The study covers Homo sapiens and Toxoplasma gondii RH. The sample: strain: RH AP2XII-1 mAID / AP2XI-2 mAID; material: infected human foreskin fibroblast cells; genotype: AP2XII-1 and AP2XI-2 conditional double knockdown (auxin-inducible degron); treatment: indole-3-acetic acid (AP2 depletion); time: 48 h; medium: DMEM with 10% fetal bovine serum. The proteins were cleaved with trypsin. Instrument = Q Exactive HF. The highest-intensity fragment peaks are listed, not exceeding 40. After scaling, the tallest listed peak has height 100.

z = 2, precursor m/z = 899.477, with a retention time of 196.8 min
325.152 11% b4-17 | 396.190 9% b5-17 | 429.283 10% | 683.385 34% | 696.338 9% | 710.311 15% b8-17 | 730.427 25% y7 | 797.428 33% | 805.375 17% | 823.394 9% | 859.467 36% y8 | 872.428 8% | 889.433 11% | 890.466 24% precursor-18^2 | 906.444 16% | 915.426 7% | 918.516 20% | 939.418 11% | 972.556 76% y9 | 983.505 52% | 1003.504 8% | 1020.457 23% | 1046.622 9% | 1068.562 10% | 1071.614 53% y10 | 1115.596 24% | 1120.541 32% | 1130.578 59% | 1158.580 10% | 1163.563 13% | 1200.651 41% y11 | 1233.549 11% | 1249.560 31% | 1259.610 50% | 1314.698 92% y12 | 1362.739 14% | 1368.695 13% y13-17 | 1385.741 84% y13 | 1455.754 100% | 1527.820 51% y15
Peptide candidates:
- QAAAAANEVIEATLQAAR | fairly confident, 90%
Modified residues: none
Chemical formula: C75H128N24O27
Theoretical neutral mass: 1796.9381 Da
Intensity explained: 46%
Cleavages seen: 8 of 17
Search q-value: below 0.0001
Neutral mass: 1796.939 Da
Stretches of unproven order: Q1-A3, A12-R18